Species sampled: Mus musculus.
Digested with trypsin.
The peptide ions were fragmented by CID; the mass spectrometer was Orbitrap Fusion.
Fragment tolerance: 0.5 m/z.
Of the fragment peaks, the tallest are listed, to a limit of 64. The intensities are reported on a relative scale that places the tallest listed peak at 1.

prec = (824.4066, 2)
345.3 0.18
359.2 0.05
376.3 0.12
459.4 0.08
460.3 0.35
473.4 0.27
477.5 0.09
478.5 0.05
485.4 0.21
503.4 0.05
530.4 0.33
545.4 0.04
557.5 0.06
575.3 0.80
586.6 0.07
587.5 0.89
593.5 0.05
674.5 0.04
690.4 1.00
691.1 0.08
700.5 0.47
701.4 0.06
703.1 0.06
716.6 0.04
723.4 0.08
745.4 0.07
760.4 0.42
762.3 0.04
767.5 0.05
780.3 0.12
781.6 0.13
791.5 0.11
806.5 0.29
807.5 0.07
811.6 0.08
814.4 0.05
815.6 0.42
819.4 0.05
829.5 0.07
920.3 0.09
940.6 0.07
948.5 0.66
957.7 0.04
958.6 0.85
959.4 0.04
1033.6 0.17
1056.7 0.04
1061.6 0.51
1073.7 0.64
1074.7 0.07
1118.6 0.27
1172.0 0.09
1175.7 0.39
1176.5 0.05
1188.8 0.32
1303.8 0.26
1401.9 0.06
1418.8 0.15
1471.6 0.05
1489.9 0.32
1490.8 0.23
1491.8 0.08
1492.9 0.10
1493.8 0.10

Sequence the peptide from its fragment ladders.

Converting the precursor at m/z 824.4066 (2+) to neutral mass gives 1646.799 Da.

From the C-terminus, the y series, with water plus one proton (19.018) as its origin:
y1 376.3: +357.3 = K(+229.16)
y2 473.4: +97.1 = P
y3 530.4: +57.0 = G
y4 587.5: +57.1 = G
y5 700.5: +113.0 = L/I
y6 829.5: +129.0 = E
y7 958.6: +129.1 = E
y8 1073.7: +115.1 = D
y9 1188.8: +115.1 = D
y10 1303.8: +115.0 = D
Taking the last y ion from MH+ leaves 344.0 = D with the terminal +229.16

b ions, from the N-terminus, starting at a proton (1.007):
b1 345.3: +344.3 = D with the terminal +229.16
b2 460.3: +115.0 = D
b3 575.3: +115.0 = D
b4 690.4: +115.1 = D
b5 819.4: +129.0 = E
b6 948.5: +129.1 = E
b7 1061.6: +113.1 = L/I
b8 1118.6: +57.0 = G
b9 1175.7: +57.1 = G
What remains between the final b ion and the whole peptide (MH+, less water)? 454.1 = a gap, perhaps K(+229.16) + P

(tmt)-DDDDEEIGGPK(tmt), calculated mass 1646.804 Da, is the peptide that was matched. These steps cannot tell L from I.

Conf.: very strong
Identified fragments: b4+ = 690.4; y4+ = 587.5; y7+ = 958.6; b3+ = 575.3; b6+ = 948.5; y8+ = 1073.7; b7+ = 1061.6; y5+ = 700.5; parent-H2O++ = 815.6; b9+ = 1175.7; b2+ = 460.3; y3+ = 530.4; y9+ = 1188.8; y2+ = 473.4; b8+ = 1118.6; y10+ = 1303.8; b1+ = 345.3; a7+ = 1033.6; y1+ = 376.3; a5+ = 791.5; y6-H2O+ = 811.6; y8+ M+1 = 1074.7; y7-H2O+ = 940.6; y6+ = 829.5; y5+ M+1 = 701.4; b9+ M+1 = 1176.5; b5+ = 819.4; y8-NH3+ = 1056.7